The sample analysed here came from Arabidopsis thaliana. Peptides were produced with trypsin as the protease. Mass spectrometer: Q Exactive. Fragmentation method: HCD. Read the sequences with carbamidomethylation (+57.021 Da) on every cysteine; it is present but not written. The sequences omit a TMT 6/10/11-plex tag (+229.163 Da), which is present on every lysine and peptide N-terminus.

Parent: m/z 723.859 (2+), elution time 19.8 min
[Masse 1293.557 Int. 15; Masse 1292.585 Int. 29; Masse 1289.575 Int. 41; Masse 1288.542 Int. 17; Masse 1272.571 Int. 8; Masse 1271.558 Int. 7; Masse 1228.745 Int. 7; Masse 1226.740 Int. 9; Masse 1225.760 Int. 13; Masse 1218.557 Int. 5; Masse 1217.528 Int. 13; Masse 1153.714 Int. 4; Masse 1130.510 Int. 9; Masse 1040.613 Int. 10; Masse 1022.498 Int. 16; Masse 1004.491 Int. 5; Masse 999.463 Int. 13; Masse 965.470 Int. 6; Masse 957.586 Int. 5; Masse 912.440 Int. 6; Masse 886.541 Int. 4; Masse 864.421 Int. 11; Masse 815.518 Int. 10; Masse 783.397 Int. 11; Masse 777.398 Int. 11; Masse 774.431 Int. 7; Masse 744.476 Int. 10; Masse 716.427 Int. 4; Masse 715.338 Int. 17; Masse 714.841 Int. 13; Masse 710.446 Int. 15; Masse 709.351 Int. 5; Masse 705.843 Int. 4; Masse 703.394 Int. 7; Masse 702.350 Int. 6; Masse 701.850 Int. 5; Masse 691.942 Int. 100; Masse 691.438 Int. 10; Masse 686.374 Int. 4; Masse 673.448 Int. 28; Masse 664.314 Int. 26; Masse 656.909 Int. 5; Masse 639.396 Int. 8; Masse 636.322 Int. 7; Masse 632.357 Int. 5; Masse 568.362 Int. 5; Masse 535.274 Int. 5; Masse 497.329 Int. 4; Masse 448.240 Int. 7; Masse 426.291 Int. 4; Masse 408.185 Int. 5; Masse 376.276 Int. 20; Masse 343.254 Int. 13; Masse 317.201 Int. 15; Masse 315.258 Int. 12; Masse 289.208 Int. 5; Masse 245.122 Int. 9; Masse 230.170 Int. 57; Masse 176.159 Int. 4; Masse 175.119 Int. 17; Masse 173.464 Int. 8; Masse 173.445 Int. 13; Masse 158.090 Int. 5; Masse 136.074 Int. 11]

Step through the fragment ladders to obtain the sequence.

Taking the precursor at m/z 723.859 with its charge of 2+, we get a neutral mass of 1445.703 Da.

The y series goes from the C-terminus, and its starting value is water plus a proton (19.018):
y1 175.119: +156.101 = R
y(n) 783.397: +608.278 = a stretch that the mass alone does not identify
y(n) 912.440: +129.043 = E
y(n) 999.463: +87.023 = S
y(n) 1130.510: +131.047 = M
Remainder from the last y ion to MH+: 316.20 = S with the terminal +229.16

Reading from the N-terminal end, the b series starts at a proton (1.007):
b1 317.201: +316.194 = S with the terminal +229.16
b2 448.240: +131.039 = M
b3 535.274: +87.034 = S
b4 664.314: +129.040 = E
b5 777.398: +113.084 = L/I
b6 864.421: +87.023 = S
b7 965.470: +101.049 = T
b8 1022.498: +57.028 = G
The gap from the last b ion to the whole peptide (MH+, less water) is 406.20, which corresponds to a stretch that the mass alone does not identify

From b 1022.498, y 175.119 and the neutral mass: 250.10 = perhaps S + Y (order unknown)

Result: SMSELSTG(250.10 Da)R, incomplete where a mass is shown. L = Leu or Ile.

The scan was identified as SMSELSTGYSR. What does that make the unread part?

YS accounts for the 250.10 gap (calc. 250.095).
Whole peptide: calculated 1445.702 Da, measured 1445.703.

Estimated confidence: 0.99
Annotated peaks: Y immonium = 136.074; y1-NH3 = 158.090; y1 = 175.119; tag ion = 230.170; y2-NH3 = 245.122; a1 = 289.208; b1 = 317.201; y3-NH3 = 408.185; b2 = 448.240; b3 = 535.274; a4 = 636.322; b4 = 664.314; precursor-H2O 2+ = 714.841; precursor-NH3 2+ = 715.338; b5 = 777.398; y7 = 783.397; b6 = 864.421; y8 = 912.440; b7 = 965.470; y9 = 999.463; b8-H2O = 1004.491; b8 = 1022.498; y10 = 1130.510